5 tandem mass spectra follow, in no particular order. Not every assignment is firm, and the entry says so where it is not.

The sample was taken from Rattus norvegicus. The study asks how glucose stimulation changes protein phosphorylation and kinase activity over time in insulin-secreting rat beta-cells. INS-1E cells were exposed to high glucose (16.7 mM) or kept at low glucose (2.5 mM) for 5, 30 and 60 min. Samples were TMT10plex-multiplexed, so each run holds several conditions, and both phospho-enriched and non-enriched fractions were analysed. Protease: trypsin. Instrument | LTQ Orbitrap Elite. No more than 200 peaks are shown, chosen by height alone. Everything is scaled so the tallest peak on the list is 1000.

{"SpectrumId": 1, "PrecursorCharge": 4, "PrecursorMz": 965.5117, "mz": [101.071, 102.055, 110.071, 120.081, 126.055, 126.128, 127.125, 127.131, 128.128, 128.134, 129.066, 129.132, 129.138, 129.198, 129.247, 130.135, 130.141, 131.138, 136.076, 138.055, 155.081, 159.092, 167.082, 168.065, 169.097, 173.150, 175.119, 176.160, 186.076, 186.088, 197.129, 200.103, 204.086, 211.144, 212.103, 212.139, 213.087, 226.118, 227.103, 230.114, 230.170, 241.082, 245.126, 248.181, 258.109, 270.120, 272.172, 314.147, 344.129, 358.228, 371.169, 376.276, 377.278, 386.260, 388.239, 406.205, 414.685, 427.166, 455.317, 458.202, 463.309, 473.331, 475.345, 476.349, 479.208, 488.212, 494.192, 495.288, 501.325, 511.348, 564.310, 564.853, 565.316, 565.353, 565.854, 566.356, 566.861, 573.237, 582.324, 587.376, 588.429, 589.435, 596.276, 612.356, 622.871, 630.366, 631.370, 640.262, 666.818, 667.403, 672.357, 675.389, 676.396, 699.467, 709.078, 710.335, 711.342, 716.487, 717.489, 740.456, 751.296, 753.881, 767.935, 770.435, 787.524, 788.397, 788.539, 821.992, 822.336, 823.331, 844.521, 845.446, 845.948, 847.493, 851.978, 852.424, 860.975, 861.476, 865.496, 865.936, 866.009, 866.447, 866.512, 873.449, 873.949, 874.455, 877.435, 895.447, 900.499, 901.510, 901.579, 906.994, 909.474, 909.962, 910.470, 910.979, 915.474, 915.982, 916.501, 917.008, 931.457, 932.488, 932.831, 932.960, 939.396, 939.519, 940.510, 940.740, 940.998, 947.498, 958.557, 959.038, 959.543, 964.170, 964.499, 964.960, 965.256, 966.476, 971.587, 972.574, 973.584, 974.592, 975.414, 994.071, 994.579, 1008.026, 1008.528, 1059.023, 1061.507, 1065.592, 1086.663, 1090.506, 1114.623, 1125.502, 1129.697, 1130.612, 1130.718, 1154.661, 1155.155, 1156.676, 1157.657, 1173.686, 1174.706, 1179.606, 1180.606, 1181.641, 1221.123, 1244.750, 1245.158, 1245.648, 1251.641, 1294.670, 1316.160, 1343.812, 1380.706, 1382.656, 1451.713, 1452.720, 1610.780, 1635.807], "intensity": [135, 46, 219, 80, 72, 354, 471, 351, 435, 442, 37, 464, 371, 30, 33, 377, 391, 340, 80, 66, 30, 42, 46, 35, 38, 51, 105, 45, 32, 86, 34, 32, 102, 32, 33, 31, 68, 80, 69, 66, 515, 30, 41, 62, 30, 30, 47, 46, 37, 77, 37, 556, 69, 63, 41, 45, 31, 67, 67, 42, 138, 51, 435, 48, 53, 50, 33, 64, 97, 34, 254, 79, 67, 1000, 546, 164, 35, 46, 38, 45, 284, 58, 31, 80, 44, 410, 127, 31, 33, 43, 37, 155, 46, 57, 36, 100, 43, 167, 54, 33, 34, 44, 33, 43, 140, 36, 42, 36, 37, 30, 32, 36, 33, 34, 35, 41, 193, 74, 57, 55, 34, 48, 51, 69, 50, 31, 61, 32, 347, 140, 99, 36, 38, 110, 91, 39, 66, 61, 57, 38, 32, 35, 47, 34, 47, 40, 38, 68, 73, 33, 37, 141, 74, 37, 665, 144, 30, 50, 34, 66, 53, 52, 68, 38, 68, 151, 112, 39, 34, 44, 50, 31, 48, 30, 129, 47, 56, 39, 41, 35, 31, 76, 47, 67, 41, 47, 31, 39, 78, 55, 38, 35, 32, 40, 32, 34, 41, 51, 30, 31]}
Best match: (+229.16)-QHS(+79.97)PSEPFLEK(+229.16)PVPDMTQVSGQNAQLVK(+229.16), probability 0.85; else (+229.16)-QHSPS(+79.97)EPFLEK(+229.16)PVPDMTQVSGQNAQLVK(+229.16), probability 0.10
Molecular formula: C159[13C]12H276N40[15N]3O53PS; Calculated mass: 3857.9996 Da; Backbone bonds with an ion: 12 of 27; Source protein: Chromodomain-helicase-DNA-binding protein 7 (Chd7, D3ZAP7); Taxon: Rattus norvegicus
What each peak is for the first candidate:
376.276 y1
230.170 cleaved tag
127.125 reporter
129.132 reporter
128.134 reporter
128.128 reporter
475.345 y2
130.141 reporter
130.135 reporter
129.138 reporter
126.128 reporter
127.131 reporter
131.138 reporter
588.429 y3
564.310 b3-H3PO4
110.071 immonium H
860.975 b11-H3PO4++
716.487 y4
1008.026 b13++
959.038 b13-H3PO4++
787.524 y5
101.071 immonium Q
1008.528 b13++ 13C
909.962 b11++
910.470 b11++ 13C
120.081 immonium F
1245.158 b18-H3PO4++
358.228 b1
1173.686 y9
861.476 b11-H3PO4++ 13C
959.543 b13-H3PO4++ 13C
377.278 y1 13C
975.414 b6
565.316 b3-H3PO4 13C
495.288 b2
877.435 b6-H3PO4
589.435 y3 13C
699.467 y4-NH3
717.489 y4 13C
479.208 b6-H2O++
488.212 b6++
476.349 y2 13C
314.147 int(QNA)
573.237 int(PDMTQ)
102.055 immonium E
910.979 b11++ 13C2
672.357 b13+++
344.129 int(PDM)
371.169 b4-H2O++
1294.670 b19-H3PO4++
666.818 b9++
414.685 b5-H2O++

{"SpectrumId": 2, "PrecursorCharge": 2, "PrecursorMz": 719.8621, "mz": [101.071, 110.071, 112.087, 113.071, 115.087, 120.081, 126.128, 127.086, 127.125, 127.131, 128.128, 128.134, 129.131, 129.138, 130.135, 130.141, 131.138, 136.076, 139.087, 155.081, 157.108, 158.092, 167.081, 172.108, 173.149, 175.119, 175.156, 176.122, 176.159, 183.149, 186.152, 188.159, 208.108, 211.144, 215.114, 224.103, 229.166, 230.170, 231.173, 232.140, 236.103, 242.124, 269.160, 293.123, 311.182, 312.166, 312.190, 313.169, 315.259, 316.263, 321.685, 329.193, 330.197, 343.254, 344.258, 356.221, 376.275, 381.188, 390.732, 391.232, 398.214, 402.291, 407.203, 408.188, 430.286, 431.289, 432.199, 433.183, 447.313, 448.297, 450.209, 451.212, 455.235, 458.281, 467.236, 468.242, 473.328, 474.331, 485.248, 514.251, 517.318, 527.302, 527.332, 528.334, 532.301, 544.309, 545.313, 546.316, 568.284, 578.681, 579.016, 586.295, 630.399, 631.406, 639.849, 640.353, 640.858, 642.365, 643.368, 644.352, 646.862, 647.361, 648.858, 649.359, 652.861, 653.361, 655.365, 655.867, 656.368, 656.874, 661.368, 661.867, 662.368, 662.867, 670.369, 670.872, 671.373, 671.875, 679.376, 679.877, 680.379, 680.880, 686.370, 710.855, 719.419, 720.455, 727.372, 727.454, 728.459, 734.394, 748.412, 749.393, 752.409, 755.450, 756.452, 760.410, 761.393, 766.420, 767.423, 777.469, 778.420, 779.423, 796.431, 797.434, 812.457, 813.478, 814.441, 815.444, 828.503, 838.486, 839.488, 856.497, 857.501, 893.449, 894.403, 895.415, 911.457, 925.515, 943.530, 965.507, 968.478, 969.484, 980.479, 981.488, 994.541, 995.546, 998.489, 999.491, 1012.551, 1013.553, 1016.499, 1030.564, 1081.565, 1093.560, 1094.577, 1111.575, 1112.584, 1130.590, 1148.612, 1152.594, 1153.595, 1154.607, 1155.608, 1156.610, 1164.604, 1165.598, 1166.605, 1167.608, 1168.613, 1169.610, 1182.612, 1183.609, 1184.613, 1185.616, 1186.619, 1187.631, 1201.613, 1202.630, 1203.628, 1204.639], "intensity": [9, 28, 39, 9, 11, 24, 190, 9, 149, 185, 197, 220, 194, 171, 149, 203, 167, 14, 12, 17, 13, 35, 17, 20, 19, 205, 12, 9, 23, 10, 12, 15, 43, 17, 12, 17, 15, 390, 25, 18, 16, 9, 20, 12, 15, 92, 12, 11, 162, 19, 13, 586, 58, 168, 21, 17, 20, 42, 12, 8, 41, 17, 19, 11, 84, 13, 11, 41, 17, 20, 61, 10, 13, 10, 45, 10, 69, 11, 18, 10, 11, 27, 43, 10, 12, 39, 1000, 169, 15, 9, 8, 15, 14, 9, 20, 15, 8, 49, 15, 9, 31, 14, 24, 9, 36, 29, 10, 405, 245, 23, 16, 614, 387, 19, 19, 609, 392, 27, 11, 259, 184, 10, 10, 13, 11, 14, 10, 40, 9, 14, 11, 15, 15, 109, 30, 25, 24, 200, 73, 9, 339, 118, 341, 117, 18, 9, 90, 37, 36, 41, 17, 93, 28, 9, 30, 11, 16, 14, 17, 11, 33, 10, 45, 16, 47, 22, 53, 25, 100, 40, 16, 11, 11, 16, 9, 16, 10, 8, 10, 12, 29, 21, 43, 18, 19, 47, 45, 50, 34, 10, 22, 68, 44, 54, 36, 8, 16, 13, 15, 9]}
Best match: (+229.16)-ISDPLTSS(+79.97)PGR, probability 0.99
Molecular formula: C55[13C]4H101N15[15N]O23P; Calculated mass: 1437.7068 Da; Backbone bonds with an ion: 10 of 10
What each peak is:
545.313 b3
670.872 prec-H3PO4++
329.193 y3
671.373 prec-H3PO4++ 13C
230.170 cleaved tag
796.431 y8-H3PO4
128.134 reporter
175.119 y1
130.141 reporter
128.128 reporter
129.131 reporter
126.128 reporter
127.131 reporter
129.138 reporter
546.316 b3 13C
343.254 b1
131.138 reporter
315.259 a1
130.135 reporter
127.125 reporter
797.434 y8-H3PO4 13C
755.450 b5
1012.551 b8-H3PO4
856.497 b6
312.166 y3-NH3
430.286 b2
330.197 y3 13C
998.489 y10-H3PO4
642.365 b4
398.214 y4-H3PO4
838.486 b6-H2O
727.454 a5
1013.553 b8-H3PO4 13C
112.087 immonium R-NH3
828.503 a6
158.092 y1-NH3
894.403 y8
756.452 b5 13C
857.501 b6 13C
527.302 b3-H2O
671.875 prec-H3PO4++ 13C2
231.173 cleaved tag 13C
999.491 y10-H3PO4 13C
344.258 b1 13C
316.263 a1 13C
232.140 y2
485.248 y5-H3PO4
155.081 int(PG)
839.488 b6-H2O 13C
402.291 a2
211.144 int(PL)
943.530 b7
911.457 y9-H3PO4
311.182 y3-H2O
643.368 b4 13C
586.295 y6-H3PO4
925.515 b7-H2O
710.855 prec-H2O++
431.289 b2 13C
157.108 y1-H2O
312.190 int(PLT)
215.114 y2-NH3
313.169 y3-NH3 13C
517.318 a3
183.149 int(PL-CO)
728.459 a5 13C
176.122 y1 13C
127.086 int(PG-CO)

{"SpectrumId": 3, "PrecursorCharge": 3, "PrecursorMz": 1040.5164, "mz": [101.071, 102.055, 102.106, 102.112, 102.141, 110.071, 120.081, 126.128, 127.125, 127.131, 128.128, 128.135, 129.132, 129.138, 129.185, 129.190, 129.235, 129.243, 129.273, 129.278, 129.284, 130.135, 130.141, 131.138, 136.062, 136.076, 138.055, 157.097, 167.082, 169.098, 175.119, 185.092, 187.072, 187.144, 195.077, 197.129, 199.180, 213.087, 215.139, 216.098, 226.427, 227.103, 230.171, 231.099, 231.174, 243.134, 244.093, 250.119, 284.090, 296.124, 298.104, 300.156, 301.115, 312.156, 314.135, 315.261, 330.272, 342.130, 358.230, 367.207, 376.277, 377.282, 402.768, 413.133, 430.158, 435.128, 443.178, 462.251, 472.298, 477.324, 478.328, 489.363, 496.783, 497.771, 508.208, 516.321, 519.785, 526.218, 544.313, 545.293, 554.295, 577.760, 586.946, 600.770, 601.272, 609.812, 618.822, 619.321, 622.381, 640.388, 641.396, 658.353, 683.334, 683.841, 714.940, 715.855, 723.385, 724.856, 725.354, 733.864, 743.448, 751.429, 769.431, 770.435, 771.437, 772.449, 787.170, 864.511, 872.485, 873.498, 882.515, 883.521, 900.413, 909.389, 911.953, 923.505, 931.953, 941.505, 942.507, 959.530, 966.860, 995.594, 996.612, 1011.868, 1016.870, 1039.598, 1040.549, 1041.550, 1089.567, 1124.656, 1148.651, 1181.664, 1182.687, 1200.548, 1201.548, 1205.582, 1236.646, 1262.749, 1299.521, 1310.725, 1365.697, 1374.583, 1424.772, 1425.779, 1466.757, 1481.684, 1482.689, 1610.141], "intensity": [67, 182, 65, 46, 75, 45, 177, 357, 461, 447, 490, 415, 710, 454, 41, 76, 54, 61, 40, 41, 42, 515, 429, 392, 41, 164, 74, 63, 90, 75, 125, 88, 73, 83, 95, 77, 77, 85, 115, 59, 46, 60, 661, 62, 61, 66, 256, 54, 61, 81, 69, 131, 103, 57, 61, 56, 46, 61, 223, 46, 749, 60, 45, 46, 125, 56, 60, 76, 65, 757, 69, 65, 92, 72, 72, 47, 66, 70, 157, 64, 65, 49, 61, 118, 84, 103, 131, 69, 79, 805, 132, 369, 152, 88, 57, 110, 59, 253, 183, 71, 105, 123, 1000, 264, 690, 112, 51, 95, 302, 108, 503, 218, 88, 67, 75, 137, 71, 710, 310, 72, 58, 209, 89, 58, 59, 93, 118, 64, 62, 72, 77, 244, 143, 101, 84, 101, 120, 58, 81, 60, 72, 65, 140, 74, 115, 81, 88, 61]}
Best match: (+229.16)-QWNLTS(+79.97)PSEETLNEGELLEYTK(+229.16), probability 0.95
Molecular formula: C129[13C]8H214N29[15N]2O49P; Calculated mass: 3118.5153 Da; Backbone bonds with an ion: 12 of 21; Source protein: Calmodulin-regulated spectrin-associated protein 2 (Camsap2, D4AEC2); Taxon: Rattus norvegicus
What each peak is:
769.431 y4
640.388 y3
477.324 y2
376.277 y1
941.505 b6-H3PO4
129.132 reporter
771.437 b4
230.171 cleaved tag
130.135 reporter
882.515 y5
128.128 reporter
127.125 reporter
129.138 reporter
127.131 reporter
130.141 reporter
128.135 reporter
131.138 reporter
658.353 b3
126.128 reporter
942.507 b6-H3PO4 13C
872.485 b5
770.435 y4 13C
244.093 int(NE)
1181.664 y8
358.230 b1
883.521 y5 13C
995.594 y6
102.055 immonium E
136.076 immonium Y
544.313 b2
641.396 y3 13C
300.156 int(GEL)
430.158 int(NEGE)
215.139 int(LT)
301.115 int(NEG)
864.511 y5-H2O
167.082 int(PS-H2O)
185.092 int(PS)
213.087 int(ET-H2O)
187.144 int(LT-CO)
296.124 int(PSE-H2O)
622.381 y3-H2O
197.129 int(LT-H2O)
187.072 int(EG)
478.328 y2 13C
101.071 immonium Q
243.134 int(EL)
157.097 int(PS-CO)
231.099 int(ET)
231.174 cleaved tag 13C
314.135 int(PSE)
443.178 int(PSEE)
377.282 y1 13C
216.098 int(NE-CO)

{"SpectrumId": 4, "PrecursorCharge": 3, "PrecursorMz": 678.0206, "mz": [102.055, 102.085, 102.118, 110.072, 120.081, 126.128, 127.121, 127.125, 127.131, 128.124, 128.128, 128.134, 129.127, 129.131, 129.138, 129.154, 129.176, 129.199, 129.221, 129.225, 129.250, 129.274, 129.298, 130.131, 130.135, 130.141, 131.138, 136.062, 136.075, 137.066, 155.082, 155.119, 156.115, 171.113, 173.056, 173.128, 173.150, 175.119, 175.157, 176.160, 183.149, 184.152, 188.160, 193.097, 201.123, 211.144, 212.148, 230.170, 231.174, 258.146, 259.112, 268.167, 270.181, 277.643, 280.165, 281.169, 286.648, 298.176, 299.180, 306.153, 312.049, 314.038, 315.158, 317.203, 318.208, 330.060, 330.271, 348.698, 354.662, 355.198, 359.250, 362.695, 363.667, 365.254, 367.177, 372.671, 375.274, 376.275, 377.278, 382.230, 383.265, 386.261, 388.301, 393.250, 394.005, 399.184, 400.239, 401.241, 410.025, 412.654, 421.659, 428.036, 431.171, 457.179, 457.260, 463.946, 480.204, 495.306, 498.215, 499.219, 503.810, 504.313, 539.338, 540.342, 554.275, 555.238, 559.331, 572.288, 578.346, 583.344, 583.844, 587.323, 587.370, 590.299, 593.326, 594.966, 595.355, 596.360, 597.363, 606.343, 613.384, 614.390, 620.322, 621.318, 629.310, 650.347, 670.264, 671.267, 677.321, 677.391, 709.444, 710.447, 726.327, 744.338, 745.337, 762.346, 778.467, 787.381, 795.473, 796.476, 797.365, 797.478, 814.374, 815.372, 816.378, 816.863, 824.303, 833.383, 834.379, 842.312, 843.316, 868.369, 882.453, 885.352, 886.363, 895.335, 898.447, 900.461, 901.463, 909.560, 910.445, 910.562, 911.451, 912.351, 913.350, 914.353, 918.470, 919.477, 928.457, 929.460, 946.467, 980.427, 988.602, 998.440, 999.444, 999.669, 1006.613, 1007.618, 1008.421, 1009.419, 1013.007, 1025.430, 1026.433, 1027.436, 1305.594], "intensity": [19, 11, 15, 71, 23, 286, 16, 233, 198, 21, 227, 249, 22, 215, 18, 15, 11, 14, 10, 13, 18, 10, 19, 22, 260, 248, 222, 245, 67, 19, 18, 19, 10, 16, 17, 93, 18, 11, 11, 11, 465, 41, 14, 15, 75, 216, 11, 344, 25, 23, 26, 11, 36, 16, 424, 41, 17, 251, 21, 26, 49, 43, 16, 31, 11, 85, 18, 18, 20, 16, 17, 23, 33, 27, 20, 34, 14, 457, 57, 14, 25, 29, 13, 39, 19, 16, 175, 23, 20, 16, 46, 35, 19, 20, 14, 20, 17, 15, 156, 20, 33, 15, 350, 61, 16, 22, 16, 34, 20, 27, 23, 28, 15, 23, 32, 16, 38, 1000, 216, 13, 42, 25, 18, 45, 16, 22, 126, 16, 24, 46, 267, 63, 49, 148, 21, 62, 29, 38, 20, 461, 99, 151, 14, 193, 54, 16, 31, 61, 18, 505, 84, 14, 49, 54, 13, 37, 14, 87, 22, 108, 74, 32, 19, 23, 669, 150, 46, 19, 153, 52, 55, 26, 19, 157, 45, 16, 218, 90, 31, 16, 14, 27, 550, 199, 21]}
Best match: (+229.16)-ST(+79.97)GDGDALPLSLGYK(+229.16), probability 0.80; else (+229.16)-S(+79.97)TGDGDALPLSLGYK(+229.16), probability 0.20
What each peak is for the first candidate:
596.360 y3
913.350 b7
1026.433 b8
842.312 b6
183.149 int(LP-CO)
796.476 y5
376.275 y1
280.165 int(PLS-H2O)
539.338 y2
230.170 cleaved tag
126.128 reporter
709.444 y4
130.135 reporter
298.176 int(PLS)
128.134 reporter
130.141 reporter
127.125 reporter
128.128 reporter
131.138 reporter
1006.613 y7
597.363 y3 13C
211.144 int(LP)
129.131 reporter
1027.436 b8 13C
127.131 reporter
815.372 b7-H3PO4
400.239 b2-H3PO4
998.440 a8
498.215 b2
928.457 b8-H3PO4
797.478 y5 13C
914.353 b7 13C
744.338 b6-H3PO4
670.264 b4
909.560 y6
173.128 int(LS-CO)
1007.618 y7 13C
843.316 b6 13C
201.123 int(LS)
136.075 immonium Y
710.447 y4 13C
540.342 y2 13C
377.278 y1 13C
816.378 b7-H3PO4 13C
885.352 a7
929.460 b8-H3PO4 13C
999.444 a8 13C
281.169 int(PLS-H2O) 13C
184.152 int(LP-CO) 13C
895.335 b7-H2O
572.288 b4-H3PO4
503.810 y7++
910.562 y6 13C
824.303 b6-H2O
317.203 b1
1008.421 b8-H2O
778.467 y5-H2O
231.174 cleaved tag 13C
258.146 int(SLG)
401.241 b2-H3PO4 13C
555.238 b3
129.127 reporter
130.131 reporter
128.124 reporter
745.337 b6-H3PO4 13C
299.180 int(PLS) 13C
1305.594 b11-H2O
499.219 b2 13C
578.346 y3-H2O
988.602 y7-H2O
129.138 reporter
359.250 y1-NH3
173.056 int(GD)
480.204 b2-H2O
127.121 reporter
171.113 int(LG)
671.267 b4 13C
629.310 b5-H3PO4
1009.419 b8-H2O 13C
504.313 y7++ 13C
457.260 b3-H3PO4
886.363 a7 13C
212.148 int(LP) 13C
318.208 b1 13C

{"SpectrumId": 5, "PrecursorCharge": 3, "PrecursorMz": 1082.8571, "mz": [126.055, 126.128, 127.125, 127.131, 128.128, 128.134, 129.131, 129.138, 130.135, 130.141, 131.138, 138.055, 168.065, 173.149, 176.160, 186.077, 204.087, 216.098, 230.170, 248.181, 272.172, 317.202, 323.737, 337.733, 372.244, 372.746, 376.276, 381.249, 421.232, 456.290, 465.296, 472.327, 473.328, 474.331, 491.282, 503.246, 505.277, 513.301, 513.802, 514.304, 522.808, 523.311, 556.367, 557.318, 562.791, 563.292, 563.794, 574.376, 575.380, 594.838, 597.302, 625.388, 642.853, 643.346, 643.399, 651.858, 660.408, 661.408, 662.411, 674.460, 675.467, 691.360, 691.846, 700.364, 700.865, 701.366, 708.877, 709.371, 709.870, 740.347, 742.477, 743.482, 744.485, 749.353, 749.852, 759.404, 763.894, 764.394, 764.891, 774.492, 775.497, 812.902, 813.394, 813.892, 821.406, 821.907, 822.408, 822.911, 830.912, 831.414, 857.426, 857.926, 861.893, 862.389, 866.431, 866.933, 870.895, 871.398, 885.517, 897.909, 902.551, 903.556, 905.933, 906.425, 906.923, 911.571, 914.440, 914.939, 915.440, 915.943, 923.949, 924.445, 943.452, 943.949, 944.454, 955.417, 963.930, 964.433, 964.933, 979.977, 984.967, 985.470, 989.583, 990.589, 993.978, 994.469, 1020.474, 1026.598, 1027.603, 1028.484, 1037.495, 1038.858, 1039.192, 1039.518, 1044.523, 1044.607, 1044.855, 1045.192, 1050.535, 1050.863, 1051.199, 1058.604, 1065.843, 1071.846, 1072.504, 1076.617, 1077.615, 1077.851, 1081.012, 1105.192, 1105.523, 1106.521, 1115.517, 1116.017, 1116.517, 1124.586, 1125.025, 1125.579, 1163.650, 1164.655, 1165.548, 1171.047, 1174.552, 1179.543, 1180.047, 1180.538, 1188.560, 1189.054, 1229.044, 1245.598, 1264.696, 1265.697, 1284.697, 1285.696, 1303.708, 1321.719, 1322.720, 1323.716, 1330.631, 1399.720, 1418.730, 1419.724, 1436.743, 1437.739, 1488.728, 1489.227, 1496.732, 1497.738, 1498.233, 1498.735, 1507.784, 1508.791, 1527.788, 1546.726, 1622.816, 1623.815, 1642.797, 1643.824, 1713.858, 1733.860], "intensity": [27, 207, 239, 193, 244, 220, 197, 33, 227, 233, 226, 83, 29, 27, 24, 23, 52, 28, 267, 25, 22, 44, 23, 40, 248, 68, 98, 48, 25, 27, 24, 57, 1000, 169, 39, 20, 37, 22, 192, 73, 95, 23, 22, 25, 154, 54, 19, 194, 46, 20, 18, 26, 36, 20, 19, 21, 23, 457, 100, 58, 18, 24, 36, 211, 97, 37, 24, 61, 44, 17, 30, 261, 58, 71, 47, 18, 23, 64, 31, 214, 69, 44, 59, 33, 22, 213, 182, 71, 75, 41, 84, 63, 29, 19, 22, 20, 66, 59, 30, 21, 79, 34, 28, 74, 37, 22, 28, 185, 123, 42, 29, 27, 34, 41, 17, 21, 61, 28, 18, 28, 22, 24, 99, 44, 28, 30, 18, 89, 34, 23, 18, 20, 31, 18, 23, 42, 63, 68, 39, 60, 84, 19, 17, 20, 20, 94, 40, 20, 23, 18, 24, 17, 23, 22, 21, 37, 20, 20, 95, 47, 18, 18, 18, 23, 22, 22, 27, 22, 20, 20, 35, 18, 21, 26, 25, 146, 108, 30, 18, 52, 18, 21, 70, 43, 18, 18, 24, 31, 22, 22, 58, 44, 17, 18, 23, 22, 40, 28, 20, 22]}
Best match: (+229.16)-SK(+229.16)S(+79.97)PADSGNDQDANGTSSSQLSTPK(+229.16), probability 0.90
Molecular formula: C121[13C]12H220N34[15N]3O54P; Calculated mass: 3245.5658 Da; Backbone bonds with an ion: 19 of 24; Source protein: Neuronal migration protein doublecortin (Dcx, Q9ESI7); Taxon: Rattus norvegicus
What each peak is:
473.328 y2
661.408 y4
230.170 cleaved tag
743.482 b3-H3PO4
372.244 b3-H3PO4++
128.128 reporter
127.125 reporter
130.141 reporter
130.135 reporter
131.138 reporter
128.134 reporter
774.492 y5
821.907 b12-H3PO4++
700.364 b10-H3PO4++
126.128 reporter
129.131 reporter
574.376 y3
127.131 reporter
513.802 b6-H3PO4++
822.408 b12-H3PO4++ 13C
474.331 y2 13C
562.791 b6++
1321.719 y11
1322.720 y11 13C
662.411 y4 13C
989.583 y7
376.276 y1
700.865 b10-H3PO4++ 13C
1163.650 y9
1076.617 y8
1026.598 b6-H3PO4
857.426 b13-H3PO4++
902.551 y6
514.304 b6-H3PO4++ 13C
822.911 b12-H3PO4++ 13C2
749.353 b10++
775.497 y5 13C
372.746 b3-H3PO4++ 13C
870.895 b12++
764.394 b11-H3PO4++
857.926 b13-H3PO4++ 13C
871.398 b12++ 13C
744.485 b3-H3PO4 13C
674.460 b2
563.292 b6++ 13C
1399.720 b10-H3PO4
1164.655 y9 13C
749.852 b10++ 13C
575.380 y3 13C
317.202 b1
990.589 y7 13C
337.733 b2++
1077.615 y8 13C
1642.797 b12-H3PO4
505.277 b5++
701.366 b10-H3PO4++ 13C2
642.853 b9-H3PO4++
691.846 b9++
1264.696 y10
1027.603 b6-H3PO4 13C
903.556 y6 13C
129.138 reporter
764.891 b11-H3PO4++ 13C
1323.716 y11 13C2
885.517 y6-NH3
923.949 y16-H2O++
861.893 b12-H2O++
216.098 int(SQ)
914.440 b14-H3PO4++
456.290 b5-H3PO4++
924.445 y16-H2O++ 13C
1285.696 b9-H3PO4 13C
557.318 b7-H3PO4++
1303.708 y11-H2O
421.232 b3++
911.571 b5-H3PO4
866.431 y15-H2O++
556.367 y3-H2O
897.909 b13-NH3++
1419.724 y12-NH3 13C
1284.697 b9-H3PO4
866.933 y15-H2O++ 13C
1713.858 b13-H3PO4
1058.604 y8-H2O
643.399 y4-H2O
563.794 b6++ 13C2
862.389 b12-H2O++ 13C
1265.697 y10 13C
597.302 b7-H2O++
675.467 b2 13C
1418.730 y12-NH3
740.347 b10-H2O++
1527.788 b11-H3PO4